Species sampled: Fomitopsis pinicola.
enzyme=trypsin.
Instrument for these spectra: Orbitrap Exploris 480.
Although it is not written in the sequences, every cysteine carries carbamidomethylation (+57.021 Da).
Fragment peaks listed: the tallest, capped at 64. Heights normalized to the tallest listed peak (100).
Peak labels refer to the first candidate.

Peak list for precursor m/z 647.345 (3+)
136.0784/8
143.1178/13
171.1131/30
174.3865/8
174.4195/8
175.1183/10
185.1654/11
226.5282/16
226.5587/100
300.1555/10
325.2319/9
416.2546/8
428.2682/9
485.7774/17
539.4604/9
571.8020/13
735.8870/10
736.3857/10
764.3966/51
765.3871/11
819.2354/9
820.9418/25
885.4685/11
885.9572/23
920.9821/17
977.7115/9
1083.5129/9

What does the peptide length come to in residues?
The peptide has 18 residues.

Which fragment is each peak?
175.1183 → y1
428.2682 → y7++
485.7774 → y8++
571.8020 → y10++
735.8870 → y13++
764.3966 → y14++
820.9418 → y15++
885.4685 → y16++
920.9821 → y17++
171.1131 → b2
300.1555 → b3
143.1178 → a2
736.3857 → y13++ M+1

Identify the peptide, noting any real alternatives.
1. VAELGSQIGDDRPISQVR (prob. 99%)

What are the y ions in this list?
y1, y7, y8, y10, y13, y14, y15, y16 and y17.

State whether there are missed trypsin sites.
No site was missed.

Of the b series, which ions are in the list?
b2 and b3.